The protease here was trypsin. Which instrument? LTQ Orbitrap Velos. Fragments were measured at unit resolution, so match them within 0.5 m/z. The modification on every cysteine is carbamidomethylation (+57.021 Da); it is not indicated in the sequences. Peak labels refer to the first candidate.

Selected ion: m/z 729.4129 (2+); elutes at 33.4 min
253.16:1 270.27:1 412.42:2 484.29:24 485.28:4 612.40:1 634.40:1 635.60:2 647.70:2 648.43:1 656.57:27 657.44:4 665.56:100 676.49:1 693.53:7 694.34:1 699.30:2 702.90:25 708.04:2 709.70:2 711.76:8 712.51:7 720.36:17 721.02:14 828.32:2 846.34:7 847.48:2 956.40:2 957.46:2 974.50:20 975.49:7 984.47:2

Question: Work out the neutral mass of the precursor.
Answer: Neutral mass: 1456.811 Da; formula: (m/z − 1.00728) × 2.

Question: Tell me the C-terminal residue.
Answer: K, that is, lysine.

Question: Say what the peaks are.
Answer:
m/z 846.34: y6
m/z 974.50: y7
m/z 484.29: b4
m/z 612.40: b5
m/z 984.47: b7
m/z 656.57: b10^2
m/z 957.46: y7-NH3
m/z 253.16: b2-NH3
m/z 720.36: prec-H2O^2
m/z 485.28: b4+i
m/z 847.48: y6+i
m/z 975.49: y7+i

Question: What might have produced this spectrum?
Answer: LRVDKWWGNRK (prob. 99%)

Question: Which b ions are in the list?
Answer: b4, b5, b7 and b10.

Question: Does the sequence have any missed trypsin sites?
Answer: 3 missed, following R2, K5 and R10.

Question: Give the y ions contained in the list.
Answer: y6 and y7.